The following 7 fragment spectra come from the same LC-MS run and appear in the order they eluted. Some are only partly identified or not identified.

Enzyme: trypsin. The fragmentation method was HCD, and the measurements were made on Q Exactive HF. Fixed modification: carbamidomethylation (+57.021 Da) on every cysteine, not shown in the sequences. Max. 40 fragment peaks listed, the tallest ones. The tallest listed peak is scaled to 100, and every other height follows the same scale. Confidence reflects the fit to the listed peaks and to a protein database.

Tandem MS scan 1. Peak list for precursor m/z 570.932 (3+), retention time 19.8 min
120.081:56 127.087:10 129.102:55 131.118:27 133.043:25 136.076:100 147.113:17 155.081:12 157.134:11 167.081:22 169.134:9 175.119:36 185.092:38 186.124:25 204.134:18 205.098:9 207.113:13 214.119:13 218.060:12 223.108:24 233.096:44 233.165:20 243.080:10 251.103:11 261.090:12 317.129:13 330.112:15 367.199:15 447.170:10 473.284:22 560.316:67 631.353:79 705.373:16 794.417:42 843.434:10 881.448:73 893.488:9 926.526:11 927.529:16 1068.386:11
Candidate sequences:
- IFGPVKDYECHCGK via the M+1 peak, 60%
Annotation:
F immonium	120.081
y1-H2O	129.102
C(cam) immonium	133.043
Y immonium	136.076
y1	147.113
y2-H2O	186.124
y2	204.134
a2	233.165
y8	1068.386

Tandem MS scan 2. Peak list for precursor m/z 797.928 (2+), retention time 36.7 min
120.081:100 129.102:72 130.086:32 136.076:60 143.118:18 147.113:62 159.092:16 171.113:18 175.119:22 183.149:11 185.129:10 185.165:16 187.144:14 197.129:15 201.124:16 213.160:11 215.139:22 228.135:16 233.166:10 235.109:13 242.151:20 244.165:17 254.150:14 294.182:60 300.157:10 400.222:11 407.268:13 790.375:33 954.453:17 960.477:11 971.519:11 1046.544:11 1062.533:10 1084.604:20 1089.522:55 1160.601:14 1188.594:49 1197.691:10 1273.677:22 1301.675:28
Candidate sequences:
- EIFREN(+0.98)GLEVIFK, 90%
Order not shown by the fragments: E1-N6, G7-L8
Annotation:
F immonium	120.081
y1-H2O	129.102
y1-NH3	130.086
int. GL-CO	143.118
y1	147.113
int. GL	171.113
int. VI-CO	185.165
int. VI	213.160
a2	215.139
y2	294.182
int. GLE	300.157
y3	407.268
b6	790.375
b8	960.477
b9	1089.522
a10	1160.601
b10	1188.594
a11	1273.677
b11	1301.675

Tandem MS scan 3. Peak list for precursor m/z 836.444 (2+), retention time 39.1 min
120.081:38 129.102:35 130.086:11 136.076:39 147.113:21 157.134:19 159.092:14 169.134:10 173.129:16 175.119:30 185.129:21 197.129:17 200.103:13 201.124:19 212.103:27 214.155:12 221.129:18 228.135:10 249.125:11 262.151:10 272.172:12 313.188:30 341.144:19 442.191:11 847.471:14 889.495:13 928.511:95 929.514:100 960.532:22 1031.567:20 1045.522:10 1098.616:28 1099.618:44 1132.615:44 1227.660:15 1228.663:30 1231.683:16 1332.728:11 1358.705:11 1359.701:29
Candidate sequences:
- LAQMEGLPVEEVLSR via the M+1 peak, 99%
Order not shown by the fragments: L1-A2, G6-L7, P8-L13
Annotation:
a2	157.134
y1	175.119
b2	185.129
y2	262.151
b3	313.188
y8	928.511
y8 isotope	929.514
y10	1098.616
y10 isotope	1099.618
y11	1227.660
y11 isotope	1228.663
y12	1358.705
y12 isotope	1359.701

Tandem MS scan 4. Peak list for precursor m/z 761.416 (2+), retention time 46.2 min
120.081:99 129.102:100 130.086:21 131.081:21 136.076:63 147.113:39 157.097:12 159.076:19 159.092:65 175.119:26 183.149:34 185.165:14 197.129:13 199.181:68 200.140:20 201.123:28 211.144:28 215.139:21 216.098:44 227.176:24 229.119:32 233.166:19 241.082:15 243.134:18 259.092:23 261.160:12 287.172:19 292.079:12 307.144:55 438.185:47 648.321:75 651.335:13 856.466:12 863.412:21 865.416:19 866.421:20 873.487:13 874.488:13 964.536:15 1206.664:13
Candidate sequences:
- SAGVEIEALIDYIK via the M+1 peak, 75%
Annotation:
y1-H2O	129.102
y1-NH3	130.086
a2	131.081
Y immonium	136.076
y1	147.113
b2	159.076
b3	216.098
y8	964.536
y10	1206.664

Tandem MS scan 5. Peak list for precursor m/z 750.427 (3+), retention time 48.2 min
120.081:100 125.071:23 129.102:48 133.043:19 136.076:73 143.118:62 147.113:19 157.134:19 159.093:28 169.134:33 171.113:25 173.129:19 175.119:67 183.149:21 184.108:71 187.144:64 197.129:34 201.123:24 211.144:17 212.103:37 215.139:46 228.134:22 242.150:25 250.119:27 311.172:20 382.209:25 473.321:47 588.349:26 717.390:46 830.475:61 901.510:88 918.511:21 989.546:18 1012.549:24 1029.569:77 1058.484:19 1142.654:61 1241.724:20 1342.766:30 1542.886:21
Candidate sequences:
- NPPVNALSLTVLQALEDGLKR via the M+1 peak, 98%
Taxon: Gallus gallus
Order not shown by the fragments: N1-P2, P3-L7, S8-L9, G18-K20
Annotation:
int. GL-CO	143.118
int. PV-CO	169.134
int. GL	171.113
int. LS-CO	173.129
y1	175.119
a2	184.108
int. LT-CO	187.144
int. PV	197.129
int. LS	201.123
b2	212.103
int. LT	215.139
int. LQ	242.150
int. PVN	311.172
int. PVNA	382.209
y4	473.321
y5	588.349
y6	717.390
y7	830.475
y8	901.510
b10-H2O	989.546
y9-NH3	1012.549
y9	1029.569
y10	1142.654
y11	1241.724
y12	1342.766
y14	1542.886

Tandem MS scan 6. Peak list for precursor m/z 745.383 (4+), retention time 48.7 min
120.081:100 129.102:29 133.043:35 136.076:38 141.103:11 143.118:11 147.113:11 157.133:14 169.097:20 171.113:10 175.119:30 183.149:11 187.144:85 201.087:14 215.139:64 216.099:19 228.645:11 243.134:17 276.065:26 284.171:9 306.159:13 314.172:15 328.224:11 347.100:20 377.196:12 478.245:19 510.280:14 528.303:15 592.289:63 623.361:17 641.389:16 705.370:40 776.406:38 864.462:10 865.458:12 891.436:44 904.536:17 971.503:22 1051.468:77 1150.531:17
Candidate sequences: no peptide assigned

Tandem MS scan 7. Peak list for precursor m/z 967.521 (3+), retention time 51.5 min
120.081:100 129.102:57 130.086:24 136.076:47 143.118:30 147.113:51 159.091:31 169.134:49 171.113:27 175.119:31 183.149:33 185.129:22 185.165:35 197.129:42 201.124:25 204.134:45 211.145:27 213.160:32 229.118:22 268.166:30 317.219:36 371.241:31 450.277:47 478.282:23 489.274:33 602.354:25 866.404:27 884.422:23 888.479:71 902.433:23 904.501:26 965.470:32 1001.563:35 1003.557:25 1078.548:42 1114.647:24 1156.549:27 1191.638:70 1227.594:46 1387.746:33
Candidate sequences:
- GLLGHSDADVLLHAISDALLGSAALGDIGK via the M+1 peak, 99%
Order not shown by the fragments: G1-L2, L3-H5, S6-D9, H13-I15, S16-A18, G21-A24, L25-D27
Annotation:
y1-H2O	129.102
y1-NH3	130.086
a2	143.118
y1	147.113
b2	171.113
int. AI	185.129
int. VL-CO	185.165
int. IS	201.124
y2	204.134
int. VL	213.160
int. DI	229.118
y3	317.219
b5	478.282
y6	602.354
b9	866.404
y10	888.479
b10	965.470
y11	1001.563
b11	1078.548
y12	1114.647
b12	1191.638
y15	1387.746